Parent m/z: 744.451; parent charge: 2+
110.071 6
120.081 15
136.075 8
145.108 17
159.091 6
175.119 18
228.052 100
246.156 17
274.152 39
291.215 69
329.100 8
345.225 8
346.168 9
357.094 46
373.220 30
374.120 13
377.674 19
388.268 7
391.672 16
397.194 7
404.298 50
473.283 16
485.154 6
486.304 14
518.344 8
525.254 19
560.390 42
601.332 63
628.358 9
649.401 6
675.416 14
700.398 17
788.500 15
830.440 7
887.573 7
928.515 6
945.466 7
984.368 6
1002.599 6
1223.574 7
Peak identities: 145.108: cleaved tag | 246.156: a1 | 274.152: b1 | 291.215: y1 | 345.225: a2 | 373.220: b2 | 404.298: y2 | 486.304: b3 | 560.390: y4 | 601.332: b4 | 675.416: y5 | 700.398: b5 | 788.500: y6 | 887.573: y7 | 928.515: b7 | 1002.599: y8
First choice: [iTRAQ4plex]-EVLDVLDGVLK[iTRAQ4plex]
Estimated confidence: 99%
Competing matches: nothing close
Molecular formula: C62[13C]6H118N14[15N]2O20 | Calculated monoisotopic mass: 1486.8850 Da | Bonds covered: 9 of 10 | From protein: Small ribosomal subunit protein mS27 (Mrps27, Q8BK72) | Observed mass: 1486.887 Da

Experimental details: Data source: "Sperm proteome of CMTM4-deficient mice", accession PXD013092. Origin (species): Mus musculus. Experimental condition: material: sperm; itraq mix: Cmtm4 knockout and wild type. The proteins had been digested by trypsin. Instrument of acquisition: Q Exactive.